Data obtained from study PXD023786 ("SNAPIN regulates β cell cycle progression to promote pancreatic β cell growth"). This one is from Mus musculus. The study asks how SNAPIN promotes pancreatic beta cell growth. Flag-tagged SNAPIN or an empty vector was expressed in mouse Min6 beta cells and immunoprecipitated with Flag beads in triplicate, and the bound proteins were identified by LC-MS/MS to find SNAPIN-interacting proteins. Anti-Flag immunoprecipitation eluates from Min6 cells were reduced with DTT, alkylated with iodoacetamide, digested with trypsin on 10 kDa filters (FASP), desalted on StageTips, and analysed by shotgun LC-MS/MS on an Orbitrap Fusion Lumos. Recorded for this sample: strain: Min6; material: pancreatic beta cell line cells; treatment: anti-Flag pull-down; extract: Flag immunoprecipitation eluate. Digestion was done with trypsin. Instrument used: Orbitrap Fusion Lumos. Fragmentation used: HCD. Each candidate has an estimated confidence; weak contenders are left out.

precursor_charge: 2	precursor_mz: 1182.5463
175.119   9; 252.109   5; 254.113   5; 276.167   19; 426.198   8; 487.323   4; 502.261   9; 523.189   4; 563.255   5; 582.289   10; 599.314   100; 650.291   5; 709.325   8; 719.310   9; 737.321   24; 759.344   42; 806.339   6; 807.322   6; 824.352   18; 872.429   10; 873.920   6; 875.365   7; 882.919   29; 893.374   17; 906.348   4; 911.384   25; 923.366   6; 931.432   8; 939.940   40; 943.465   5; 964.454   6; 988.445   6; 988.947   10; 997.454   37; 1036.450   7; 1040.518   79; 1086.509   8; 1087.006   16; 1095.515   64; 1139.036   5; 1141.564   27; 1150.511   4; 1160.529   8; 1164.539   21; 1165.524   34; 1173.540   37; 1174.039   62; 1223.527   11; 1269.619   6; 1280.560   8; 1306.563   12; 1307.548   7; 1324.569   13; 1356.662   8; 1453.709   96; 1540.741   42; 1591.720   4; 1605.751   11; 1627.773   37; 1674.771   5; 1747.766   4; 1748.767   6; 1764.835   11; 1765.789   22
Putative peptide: SSPVN[+0.9840]NHSSPSQTPALC[+57.0215]PPETR, probability 75% or SSPVNN[+0.9840]HSSPSQTPALC[+57.0215]PPETR, probability 20%
From protein: Centrosomal protein of 170 kDa (Cep170, Q6A065)
Protein positions: 1521-1542
Peak assignments under the best match:
175.119	y(1)
252.109	internal NH
254.113	b(3)-H2O
276.167	y(2)
426.198	internal PVN[+0.9840]N
502.261	y(4)
563.255	internal PVN[+0.9840]NH
582.289	y(5)-NH3
599.314	y(5)
650.291	internal PVN[+0.9840]NHS
709.325	a(7)
719.310	b(7)-H2O
737.321	b(7)
759.344	y(6)
806.339	b(8)-H2O
807.322	b(8)-NH3
824.352	b(8)
872.429	y(7)
873.920	y(16)-H2O^2
882.919	y(16)^2
893.374	b(9)-H2O
911.384	b(9)
931.432	y(17)-NH3^2
939.940	y(17)^2
943.465	y(8)
988.445	y(18)-H2O^2
988.947	y(18)-NH3^2
997.454	y(18)^2
1036.450	b(20)-NH3^2
1040.518	y(9)
1086.509	y(20)-H2O^2
1087.006	y(20)-NH3^2
1095.515	y(20)^2
1139.036	y(21)^2
1141.564	y(10)
1173.540	p-H2O^2
1174.039	p-NH3^2
1223.527	b(12)
1269.619	y(11)
1306.563	b(13)-H2O
1307.548	b(13)-NH3
1324.569	b(13)
1356.662	y(12)
1453.709	y(13)
1540.741	y(14)
1605.751	b(16)
1627.773	y(15)
1747.766	b(17)-H2O
1748.767	b(17)-NH3
1764.835	y(16)
1765.789	b(17)